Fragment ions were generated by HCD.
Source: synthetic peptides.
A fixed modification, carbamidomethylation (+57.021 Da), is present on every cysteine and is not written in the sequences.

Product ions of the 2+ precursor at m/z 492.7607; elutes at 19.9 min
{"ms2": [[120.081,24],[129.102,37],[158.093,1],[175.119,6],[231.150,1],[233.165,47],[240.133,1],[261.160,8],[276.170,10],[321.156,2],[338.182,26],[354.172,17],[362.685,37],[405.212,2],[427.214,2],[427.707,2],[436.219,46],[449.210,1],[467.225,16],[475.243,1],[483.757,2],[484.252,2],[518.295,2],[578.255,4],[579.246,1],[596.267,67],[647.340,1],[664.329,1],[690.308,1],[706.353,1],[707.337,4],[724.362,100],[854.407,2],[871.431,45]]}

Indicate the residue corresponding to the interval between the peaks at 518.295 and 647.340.
It works out to 129.045, which fits glutamate (E) (residue mass 129.043).

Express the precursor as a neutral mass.
Evaluating 2 × (m/z − 1.00728) gives 983.507 Da.

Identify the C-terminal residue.
R (arginine).

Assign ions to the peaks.
y1 +R 175.119
y2 +Y 338.182
y3 +E 467.225
y4 +E 596.267
y5 +K 724.362
y5²⁺ 362.685
y6 +F 871.431
y6²⁺ 436.219
b2 +IF 261.160
b4 +KE 518.295
b5 +E 647.340
y1-NH3 158.093
y2-NH3 321.156
y3-H2O 449.210
y4-H2O 578.255
y4-NH3 579.246
y5-H2O 706.353
y5-NH3 707.337
y5-NH3²⁺ 354.172
y6-NH3 854.407
y6-H2O²⁺ 427.214
y6-NH3²⁺ 427.707
a2 233.165
parent-H2O²⁺ 483.757
parent-NH3²⁺ 484.252
int(FK) 276.170
int(FKE) 405.212
F immonium 120.081

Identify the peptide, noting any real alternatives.
IFKEEYR
Certainty: 0.99

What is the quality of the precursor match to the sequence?
Calc. m/z 492.7611, error -0.8 ppm.